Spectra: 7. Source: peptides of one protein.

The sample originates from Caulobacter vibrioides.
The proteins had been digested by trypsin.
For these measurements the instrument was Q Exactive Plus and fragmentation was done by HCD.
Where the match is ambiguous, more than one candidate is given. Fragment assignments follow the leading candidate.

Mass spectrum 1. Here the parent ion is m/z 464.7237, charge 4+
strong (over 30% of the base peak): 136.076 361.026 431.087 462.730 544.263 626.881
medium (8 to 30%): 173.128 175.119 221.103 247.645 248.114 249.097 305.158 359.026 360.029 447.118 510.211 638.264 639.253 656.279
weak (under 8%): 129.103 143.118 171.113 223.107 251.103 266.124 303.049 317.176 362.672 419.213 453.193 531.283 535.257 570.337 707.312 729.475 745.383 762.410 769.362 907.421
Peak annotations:
y1 +R 175.119
y3++ +YR 247.645
y4++ +D 305.158
y5++ +D 362.672
y6++ +L 419.213
y7++ +S 462.730
y8++ +Y 544.263
b2 +QH 266.124
b6 656.279
b7 +I 769.362
y5-NH3 707.312
y7-NH3 907.421
y8-H2O++ 535.257
b2-H2O 248.114
b2-NH3 249.097
b5-NH3 510.211
b6-H2O 638.264
b6-NH3 639.253
internal YS-CO 223.107
internal YS 251.103
immonium Y 136.076
Best match: QHFGGEIYSLDDYRR, probability 99%

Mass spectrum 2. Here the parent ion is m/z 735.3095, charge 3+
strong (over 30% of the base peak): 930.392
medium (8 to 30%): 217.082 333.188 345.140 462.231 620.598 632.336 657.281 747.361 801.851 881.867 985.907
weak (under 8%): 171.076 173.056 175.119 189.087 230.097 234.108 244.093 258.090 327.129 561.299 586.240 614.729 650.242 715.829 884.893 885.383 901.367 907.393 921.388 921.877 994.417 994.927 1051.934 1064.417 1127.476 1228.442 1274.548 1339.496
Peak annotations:
y1 +R 175.119
y3 +AS 333.188
y4 +E 462.231
y5 +V 561.299
y6 +A 632.336
y7 +D 747.361
y8 +C[Carbamidomethyl] 907.393
y10 +GY 1127.476
y11 +F 1274.548
y12++ +R 715.829
y14++ +GD 801.851
y15++ +C[Carbamidomethyl] 881.867
y16++ +P 930.392
y16+++ 620.598
y17++ +Q 994.417
y18++ +D 1051.934
b2 +TD 217.082
b3 +Q 345.140
y16-H2O++ 921.388
y16-NH3++ 921.877
y17-NH3++ 985.907
b3-H2O 327.129
a2 189.087
internal GD 173.056
internal PC[Carbamidomethyl]-CO 230.097
internal DQ 244.093
internal PC[Carbamidomethyl] 258.090
internal PC[Carbamidomethyl]GDR 586.240
y17++ isotope 994.927
Best match: TDQPC[Carbamidomethyl]GDRFGYC[Carbamidomethyl]DAVEASR, probability 99%

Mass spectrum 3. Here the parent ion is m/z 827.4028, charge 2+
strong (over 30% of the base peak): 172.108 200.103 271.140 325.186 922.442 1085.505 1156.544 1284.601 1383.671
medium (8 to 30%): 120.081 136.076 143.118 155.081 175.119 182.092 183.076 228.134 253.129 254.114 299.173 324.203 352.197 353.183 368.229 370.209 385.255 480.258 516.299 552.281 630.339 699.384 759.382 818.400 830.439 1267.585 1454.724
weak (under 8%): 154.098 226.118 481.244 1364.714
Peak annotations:
y1 +R 175.119
y3 +PL 385.255
y4 +M 516.299
y5 +N 630.339
y6 +E 759.382
y7 +Y 922.442
y8 +Y 1085.505
y9 +A 1156.544
y10 +Q 1284.601
y11 +V 1383.671
b2 +QA 200.103
b3 +A 271.140
b4 +V 370.209
y3-NH3 368.229
y10-NH3 1267.585
b2-H2O 182.092
b2-NH3 183.076
b3-H2O 253.129
b3-NH3 254.114
b4-H2O 352.197
b4-NH3 353.183
b5-H2O 480.258
b5-NH3 481.244
b6-NH3 552.281
a2 172.108
prec-H2O++ 818.400
internal VQ 228.134
internal AVQ 299.173
immonium Y 136.076
Best match: QAAVQAYYENMPLR, probability 99%

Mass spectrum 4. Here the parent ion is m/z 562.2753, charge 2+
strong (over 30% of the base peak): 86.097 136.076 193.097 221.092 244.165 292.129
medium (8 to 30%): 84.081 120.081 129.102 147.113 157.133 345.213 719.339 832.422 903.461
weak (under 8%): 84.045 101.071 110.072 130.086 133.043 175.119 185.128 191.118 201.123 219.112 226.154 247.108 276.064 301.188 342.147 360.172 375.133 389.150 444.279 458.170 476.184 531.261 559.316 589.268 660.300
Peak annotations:
y1 +K 147.113
y2 +P 244.165
y3 +T 345.213
y4 +V 444.279
y6 +C[Carbamidomethyl]D 719.339
y6++ 360.172
y7 +L 832.422
y8 +A 903.461
b2 +GY 221.092
b3 +A 292.129
y1-H2O 129.102
y1-NH3 130.086
y2-H2O 226.154
a2 193.097
internal AL-CO 157.133
internal AL 185.128
internal VT 201.123
internal C[Carbamidomethyl]D 276.064
internal C[Carbamidomethyl]DV 375.133
internal LC[Carbamidomethyl]D 389.150
internal C[Carbamidomethyl]DVT 476.184
immonium K-NH3 84.081
immonium L/I 86.097
immonium C(cam) 133.043
immonium Y 136.076
Best match: GYALC[Carbamidomethyl]DVTPK, probability 99%

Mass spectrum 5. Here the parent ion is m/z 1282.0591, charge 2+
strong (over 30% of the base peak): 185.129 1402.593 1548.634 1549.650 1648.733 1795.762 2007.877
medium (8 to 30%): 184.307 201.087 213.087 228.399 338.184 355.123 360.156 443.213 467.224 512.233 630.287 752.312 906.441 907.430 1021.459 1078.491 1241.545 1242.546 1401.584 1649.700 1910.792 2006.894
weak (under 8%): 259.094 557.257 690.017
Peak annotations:
y2 +YR 338.184
y3 +E 467.224
y4 +Y 630.287
y6 +YI 906.441
y7 +D 1021.459
y8 +G 1078.491
y9 +Y 1241.545
y10 +C[Carbamidomethyl] 1401.584
y11 +F 1548.634
y15 2006.894
b2 +LA 185.129
b4 +EE 443.213
b5 +N 557.257
b7-NH3 752.312
internal PDF 360.156
y11 isotope 1549.650
Best match: LAEENPDFVFC[Carbamidomethyl]YGDYIYEYR, probability 99%

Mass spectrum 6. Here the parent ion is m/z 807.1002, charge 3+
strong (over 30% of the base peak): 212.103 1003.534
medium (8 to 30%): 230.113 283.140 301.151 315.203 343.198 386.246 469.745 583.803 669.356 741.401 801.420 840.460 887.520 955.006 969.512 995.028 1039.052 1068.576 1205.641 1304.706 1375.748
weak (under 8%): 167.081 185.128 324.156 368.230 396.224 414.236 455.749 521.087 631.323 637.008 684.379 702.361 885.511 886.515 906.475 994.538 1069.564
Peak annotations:
y6 684.379
y7 +G 741.401
y9 +EV 969.512
y10 +V 1068.576
y11 +H 1205.641
y12 +V 1304.706
y13 +A 1375.748
y17++ 906.475
y18++ +P 955.006
y19++ +P 1003.534
y20++ +A 1039.052
b3 +GTA 230.113
b4 +I 343.198
b5 +A 414.236
y19-NH3++ 995.028
b3-H2O 212.103
b5-H2O 396.224
a4 315.203
prec-NH3+++ 801.420
internal AI 185.128
internal PPE 324.156
internal PPELGH 631.323
Best match: GTAIAPPELGHAVHVEVGGLQPNR, probability 99%

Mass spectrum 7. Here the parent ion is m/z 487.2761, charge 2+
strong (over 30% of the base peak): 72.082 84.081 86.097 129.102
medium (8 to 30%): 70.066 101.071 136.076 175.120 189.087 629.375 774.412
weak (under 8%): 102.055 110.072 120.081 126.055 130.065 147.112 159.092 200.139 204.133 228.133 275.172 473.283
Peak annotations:
y1 +K 147.112
y2 +G 204.133
y3 +A 275.172
y7 774.412
b2 +AK 200.139
y1-H2O 129.102
immonium K-NH3 84.081
immonium L/I 86.097
immonium E 102.055
immonium W 159.092
Best match: AKWALEAGK, probability 99%

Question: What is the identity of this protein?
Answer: Alkaline phosphatase (CCNA_01636, A0A0H3C7W8).

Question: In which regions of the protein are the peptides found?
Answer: GTAIAPPELGHAVHVEVGGLQPNR (101-124), LAEENPDFVFCYGDYIYEYR (176-195), QHFGGEIYSLDDYRR (212-226), QAAVQAYYENMPLR (278-291), TDQPCGDRFGYCDAVEASR (325-343), GYALCDVTPK (482-491), AKWALEAGK (514-522).

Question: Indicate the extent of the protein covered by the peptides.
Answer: Sequence coverage is 21% (111 of 528 residues).